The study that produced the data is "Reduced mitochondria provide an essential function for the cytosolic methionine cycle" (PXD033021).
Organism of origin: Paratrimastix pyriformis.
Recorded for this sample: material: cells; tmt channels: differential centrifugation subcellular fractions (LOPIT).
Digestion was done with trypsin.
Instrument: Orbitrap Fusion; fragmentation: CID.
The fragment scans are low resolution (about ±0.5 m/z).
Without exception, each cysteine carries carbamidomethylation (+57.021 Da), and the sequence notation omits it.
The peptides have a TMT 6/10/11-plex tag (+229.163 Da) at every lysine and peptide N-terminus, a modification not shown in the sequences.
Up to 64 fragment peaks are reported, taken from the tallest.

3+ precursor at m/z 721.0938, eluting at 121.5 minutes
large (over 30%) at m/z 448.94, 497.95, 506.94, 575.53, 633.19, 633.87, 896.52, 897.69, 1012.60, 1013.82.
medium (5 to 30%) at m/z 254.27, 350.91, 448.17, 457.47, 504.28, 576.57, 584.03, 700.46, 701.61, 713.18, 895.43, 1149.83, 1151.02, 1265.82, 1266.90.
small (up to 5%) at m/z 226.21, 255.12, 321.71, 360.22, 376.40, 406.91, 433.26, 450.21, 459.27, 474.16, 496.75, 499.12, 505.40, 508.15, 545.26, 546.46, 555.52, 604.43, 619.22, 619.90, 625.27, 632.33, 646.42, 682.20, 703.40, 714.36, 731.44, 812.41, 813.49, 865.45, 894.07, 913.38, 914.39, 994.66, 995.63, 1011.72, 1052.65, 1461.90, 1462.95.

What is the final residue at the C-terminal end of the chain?
The residue is lysine (K).

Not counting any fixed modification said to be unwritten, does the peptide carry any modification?
None to report.

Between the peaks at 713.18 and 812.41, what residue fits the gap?
For a gap of 99.23, the match is valine (V), with residue mass 99.07.

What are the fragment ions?
350.91 y5^2+, 376.40 y1, 448.94 y7^2+, 457.47 b7^2+, 504.28 y3, 505.40 y3 13C, 506.94 b8^2+, 545.26 b3, 546.46 b3 13C, 575.53 y10^2+, 584.03 b10^2+, 633.19 b11^2+, 700.46 y5, 701.61 y5 13C, 713.18 b5, 714.36 b5 13C, 812.41 b6, 813.49 b6 13C, 895.43 b7-18, 896.52 y7, 897.69 y7 13C, 913.38 b7, 914.39 b7 13C, 994.66 b8-18, 1012.60 b8, 1052.65 y9, 1149.83 y10, 1151.02 y10 13C, 1265.82 b11, 1266.90 b11 13C, 1461.90 b13, 1462.95 b13 13C

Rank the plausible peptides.
EDAPAVTVPGVPVPVGAK
Probability correct: 0.99

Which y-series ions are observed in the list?
y1, y3, y5, y7, y9 and y10.

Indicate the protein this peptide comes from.
Nucleolar GTP-binding protein 2 (PAPYR_4925, A0ABQ8UL22), residues 487 to 504.

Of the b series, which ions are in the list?
b3, b5, b6, b7, b8, b10, b11 and b13.

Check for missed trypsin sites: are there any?
There are none.